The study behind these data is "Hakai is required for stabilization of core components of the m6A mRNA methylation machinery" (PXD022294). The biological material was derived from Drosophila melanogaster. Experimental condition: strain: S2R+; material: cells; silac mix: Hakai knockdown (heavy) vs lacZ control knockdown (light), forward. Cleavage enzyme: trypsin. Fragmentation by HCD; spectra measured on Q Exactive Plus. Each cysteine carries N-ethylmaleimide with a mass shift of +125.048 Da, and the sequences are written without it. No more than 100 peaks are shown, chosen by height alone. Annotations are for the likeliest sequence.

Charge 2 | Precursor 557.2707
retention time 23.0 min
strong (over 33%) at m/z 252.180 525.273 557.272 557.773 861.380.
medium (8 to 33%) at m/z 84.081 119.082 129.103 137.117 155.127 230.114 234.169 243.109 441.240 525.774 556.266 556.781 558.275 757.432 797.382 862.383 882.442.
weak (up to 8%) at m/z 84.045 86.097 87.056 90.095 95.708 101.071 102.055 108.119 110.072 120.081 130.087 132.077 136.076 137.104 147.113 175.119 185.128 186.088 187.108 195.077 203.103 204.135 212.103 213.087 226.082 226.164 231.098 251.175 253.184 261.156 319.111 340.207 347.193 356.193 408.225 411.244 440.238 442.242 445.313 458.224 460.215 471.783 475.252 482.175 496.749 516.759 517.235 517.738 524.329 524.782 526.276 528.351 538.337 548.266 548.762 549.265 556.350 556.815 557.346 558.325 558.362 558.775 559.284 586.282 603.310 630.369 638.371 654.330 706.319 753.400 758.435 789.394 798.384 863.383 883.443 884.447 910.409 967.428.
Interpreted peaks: 147.113 = y1 +K, 204.135 = y2 +G, 261.156 = y3 +G, 408.225 = y4 +F, 654.330 = y6 +VM[+15.9949], 460.215 = b4, 706.319 = b6 +VM[+15.9949], 910.409 = b8 +FG, 967.428 = b9 +G, 129.103 = y1-H2O, 130.087 = y1-NH3, 187.108 = y2-NH3, 789.394 = b7-CH4SO, 525.273 = precursor-CH4SO^2, 548.266 = precursor-H2O^2, 548.762 = precursor-NH3^2, 557.272 = precursor^2, 84.081 = immonium K-NH3, 120.081 = immonium F, 525.774 = precursor-CH4SO^2+i, 526.276 = precursor-CH4SO^2+2i, 549.265 = precursor-NH3^2+i, 557.773 = precursor^2+i, 558.275 = precursor^2+2i, 558.775 = precursor^2+3i
Ranking:
1. RSTDVM[+15.9949]FGGK: 90%
Molecular formula: C46H76N14O16S
Mass error: -1.4 ppm
Share of listed intensity explained: 40%
Bond coverage: 5 of 9
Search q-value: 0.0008
Protein's organism: Drosophila melanogaster